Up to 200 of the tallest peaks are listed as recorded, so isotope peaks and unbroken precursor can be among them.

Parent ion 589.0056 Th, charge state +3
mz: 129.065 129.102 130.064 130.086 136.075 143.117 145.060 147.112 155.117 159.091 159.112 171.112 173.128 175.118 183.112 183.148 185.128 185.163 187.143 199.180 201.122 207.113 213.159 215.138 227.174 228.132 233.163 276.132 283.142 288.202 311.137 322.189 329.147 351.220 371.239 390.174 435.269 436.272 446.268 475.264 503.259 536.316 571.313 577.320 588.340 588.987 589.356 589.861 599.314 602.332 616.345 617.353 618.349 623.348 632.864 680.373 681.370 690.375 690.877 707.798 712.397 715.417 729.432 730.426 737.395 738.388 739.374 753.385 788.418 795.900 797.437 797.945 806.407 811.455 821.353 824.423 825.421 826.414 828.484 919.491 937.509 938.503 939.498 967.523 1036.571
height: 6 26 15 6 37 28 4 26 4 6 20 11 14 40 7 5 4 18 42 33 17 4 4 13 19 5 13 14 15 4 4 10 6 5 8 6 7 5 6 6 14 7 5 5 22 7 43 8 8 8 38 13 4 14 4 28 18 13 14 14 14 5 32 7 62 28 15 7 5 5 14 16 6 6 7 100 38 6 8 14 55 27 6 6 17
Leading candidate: ILFQNIVLSGGSTLFR
Estimated confidence: 0.99
Lower-ranked matches: none
Mods: none | Chemical formula: C82H133N21O22 | Monoisotopic mass: 1763.9934 Da | Precursor mass error: +0.9 ppm | Bond coverage: 12 of 15 | Measured neutral mass: 1763.995 Da | Residues the ladder does not order: F3-N5
Ions assigned: 145.060 -> int. SG; 173.128 -> int. LS-CO; 175.118 -> y1; 183.112 -> int. LS-H2O; 185.163 -> int. IV-CO; 187.143 -> int. TL-CO; 199.180 -> a2; 201.122 -> int. LS; 213.159 -> int. IV; 215.138 -> int. TL; 227.174 -> b2; 228.132 -> int. NI; 276.132 -> int. FQ; 322.189 -> y2; 390.174 -> int. FQN; 435.269 -> y3; 503.259 -> int. LFQN; 536.316 -> y4; 599.314 -> b5-NH3; 616.345 -> b5; 617.353 -> b5 isotope; 623.348 -> y5; 680.373 -> y6; 681.370 -> y6 isotope; 712.397 -> b6-NH3; 729.432 -> b6; 737.395 -> y7; 806.407 -> y8-H2O; 811.455 -> b7-NH3; 824.423 -> y8; 825.421 -> y8 isotope; 828.484 -> b7; 919.491 -> y9-H2O; 937.509 -> y9; 1036.571 -> y10

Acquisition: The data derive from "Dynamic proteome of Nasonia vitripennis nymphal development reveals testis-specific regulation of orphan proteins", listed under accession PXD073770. Taxon: Nasonia vitripennis. Enzyme used for proteolysis: trypsin. Acquired on Q Exactive HF.